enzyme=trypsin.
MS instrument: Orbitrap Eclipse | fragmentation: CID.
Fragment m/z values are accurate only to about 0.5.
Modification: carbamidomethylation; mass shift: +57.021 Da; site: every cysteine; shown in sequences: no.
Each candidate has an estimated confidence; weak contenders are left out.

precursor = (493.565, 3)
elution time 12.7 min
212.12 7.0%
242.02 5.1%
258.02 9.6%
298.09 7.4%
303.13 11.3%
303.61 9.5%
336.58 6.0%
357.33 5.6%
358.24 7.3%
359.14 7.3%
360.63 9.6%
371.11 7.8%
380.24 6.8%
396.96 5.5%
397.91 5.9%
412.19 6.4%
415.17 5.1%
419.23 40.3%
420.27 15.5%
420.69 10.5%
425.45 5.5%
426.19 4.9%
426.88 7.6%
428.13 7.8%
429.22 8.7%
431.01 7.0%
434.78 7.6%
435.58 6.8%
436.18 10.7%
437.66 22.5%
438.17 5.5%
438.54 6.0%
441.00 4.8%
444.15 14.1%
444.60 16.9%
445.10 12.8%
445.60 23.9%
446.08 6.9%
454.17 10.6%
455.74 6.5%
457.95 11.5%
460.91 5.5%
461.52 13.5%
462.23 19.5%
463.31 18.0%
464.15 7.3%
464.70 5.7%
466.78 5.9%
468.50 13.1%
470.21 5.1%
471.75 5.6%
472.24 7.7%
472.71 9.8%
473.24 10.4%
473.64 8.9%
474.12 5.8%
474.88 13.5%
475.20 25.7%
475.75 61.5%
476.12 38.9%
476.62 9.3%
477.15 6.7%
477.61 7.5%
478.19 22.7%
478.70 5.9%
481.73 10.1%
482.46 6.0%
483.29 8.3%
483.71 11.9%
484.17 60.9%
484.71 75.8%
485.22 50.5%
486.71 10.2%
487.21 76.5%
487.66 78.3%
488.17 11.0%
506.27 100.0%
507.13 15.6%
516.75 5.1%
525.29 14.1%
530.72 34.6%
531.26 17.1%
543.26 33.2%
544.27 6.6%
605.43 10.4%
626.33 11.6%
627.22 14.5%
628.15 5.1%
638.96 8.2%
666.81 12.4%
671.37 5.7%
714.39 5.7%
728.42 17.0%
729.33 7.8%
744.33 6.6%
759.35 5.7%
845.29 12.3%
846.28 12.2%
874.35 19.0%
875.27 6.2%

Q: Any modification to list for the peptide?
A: No modifications to list.

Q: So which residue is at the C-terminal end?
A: Lysine, i.e. K.

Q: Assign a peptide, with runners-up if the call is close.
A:
1. KPMADESDVSGSQK (0.99)

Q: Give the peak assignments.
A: 357.33 b3+, 360.63 y7++, 419.23 y4+, 420.27 y4+ M+1, 428.13 b4+, 437.66 b8++, 487.21 b9++, 506.27 y5+, 507.13 y5+ M+1, 525.29 b5-H2O+, 530.72 b10++, 543.26 b5+, 544.27 b5+ M+1, 605.43 y6+, 627.22 y12++, 666.81 b13++ or y13-H2O++, 759.35 b7+, 874.35 b8+, 875.27 b8+ M+1

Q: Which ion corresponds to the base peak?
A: m/z 506.27 is assigned as y5+, that is, the last 5 residues (SGSQK), charge 1+.

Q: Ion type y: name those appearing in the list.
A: y4, y5, y6, y7 and y12.

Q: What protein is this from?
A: Short-wave-sensitive opsin 1 (Opn1sw, P51491), residues 319 to 332.

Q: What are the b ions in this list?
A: b3, b4, b5, b7, b8, b9 and b10.